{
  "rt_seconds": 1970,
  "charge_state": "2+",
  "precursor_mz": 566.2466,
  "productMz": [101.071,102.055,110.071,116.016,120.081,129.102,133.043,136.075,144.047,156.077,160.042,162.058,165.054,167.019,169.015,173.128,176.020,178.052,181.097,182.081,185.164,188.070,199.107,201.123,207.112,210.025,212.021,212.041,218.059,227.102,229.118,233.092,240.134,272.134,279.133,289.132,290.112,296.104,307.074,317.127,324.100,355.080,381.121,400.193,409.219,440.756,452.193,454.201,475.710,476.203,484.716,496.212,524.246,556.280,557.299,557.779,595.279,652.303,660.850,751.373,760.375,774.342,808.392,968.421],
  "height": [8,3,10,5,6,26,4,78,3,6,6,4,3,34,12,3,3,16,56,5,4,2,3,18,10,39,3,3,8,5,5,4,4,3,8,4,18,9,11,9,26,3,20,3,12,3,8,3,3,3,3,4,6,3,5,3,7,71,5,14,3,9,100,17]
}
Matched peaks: 182.081 [y1 +Y], 409.219 [y3 +RA], 524.246 [y4 +D], 595.279 [y5 +A], 652.303 [y6 +G], 751.373 [y7 +V], 808.392 [y8 +G], 968.421 [y9 +C(+57.02)], 484.716 [y9^2], 324.100 [b2 +YC(+57.02)], 381.121 [b3 +G], 475.710 [b9^2], 476.203 [y9-NH3^2], 296.104 [a2], 218.059 [internal C(+57.02)G], 272.134 [internal DR], 317.127 [internal C(+57.02)GV], 400.193 [internal GADR], 133.043 [imm C(cam)], 136.075 [imm Y]
Rank 1: YC(+57.02)GVGADRAY
Probability: 99%
Modifications: carbamidomethylation on C2
Monoisotopic mass: 1130.4815 Da
Share of listed intensity explained: 50%
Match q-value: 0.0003
Protein's organism: Homo sapiens
Measured neutral mass: 1130.479 Da
Order not fixed by the main ion series: R8-A9

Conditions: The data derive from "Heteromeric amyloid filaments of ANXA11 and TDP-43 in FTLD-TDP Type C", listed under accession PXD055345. The sample material stems from Homo sapiens. Sarkosyl-insoluble filaments were extracted from cortex of individuals with FTLD-TDP Type C and analysed by chymotryptic peptide mass spectrometry. The aim was to identify the proteins that make up the filaments, including ANXA11 together with TDP-43. Runs are STAGE-tip peptide fractions from two individuals. The proteins had been digested by chymotrypsin. Instrument used: Q Exactive Plus. Fragmentation used: HCD.